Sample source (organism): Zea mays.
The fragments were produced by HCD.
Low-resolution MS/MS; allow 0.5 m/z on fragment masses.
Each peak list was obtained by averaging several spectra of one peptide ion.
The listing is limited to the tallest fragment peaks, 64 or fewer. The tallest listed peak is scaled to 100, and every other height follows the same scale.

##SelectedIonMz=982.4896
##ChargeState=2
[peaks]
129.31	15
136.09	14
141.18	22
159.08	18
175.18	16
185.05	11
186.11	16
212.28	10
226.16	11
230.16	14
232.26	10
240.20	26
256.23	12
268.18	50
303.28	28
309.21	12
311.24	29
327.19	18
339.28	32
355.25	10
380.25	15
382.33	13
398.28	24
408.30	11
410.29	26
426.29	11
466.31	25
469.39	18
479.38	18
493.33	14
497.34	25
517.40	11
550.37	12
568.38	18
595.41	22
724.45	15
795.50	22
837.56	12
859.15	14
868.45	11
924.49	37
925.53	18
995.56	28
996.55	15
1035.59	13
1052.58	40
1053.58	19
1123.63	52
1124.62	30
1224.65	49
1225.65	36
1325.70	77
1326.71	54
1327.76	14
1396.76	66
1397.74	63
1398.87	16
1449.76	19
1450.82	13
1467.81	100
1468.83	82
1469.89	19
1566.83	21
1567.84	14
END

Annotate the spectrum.
175.18 -> y1, 232.26 -> y2, 466.31 -> y4, 595.41 -> y5, 724.45 -> y6, 837.56 -> y7, 924.49 -> y8, 1052.58 -> y9, 1123.63 -> y10, 1224.65 -> y11, 1325.70 -> y12, 1396.76 -> y13, 1467.81 -> y14, 1566.83 -> y15, 159.08 -> b2, 230.16 -> b3, 327.19 -> b4, 398.28 -> b5, 497.34 -> b6, 568.38 -> b7, 1035.59 -> y9-NH3, 1449.76 -> y14-H2O, 859.15 -> y17-H2O++, 141.18 -> b2-H2O, 212.28 -> b3-H2O, 309.21 -> b4-H2O, 380.25 -> b5-H2O, 479.38 -> b6-H2O, 550.37 -> b7-H2O, 469.39 -> a6, 925.53 -> y8 13C, 1053.58 -> y9 13C, 1124.62 -> y10 13C, 1225.65 -> y11 13C, 1326.71 -> y12 13C, 1397.74 -> y13 13C, 1450.82 -> y14-H2O 13C, 1468.83 -> y14 13C

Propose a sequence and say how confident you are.
SAAPAVAATTAQSLEESFGR [99%]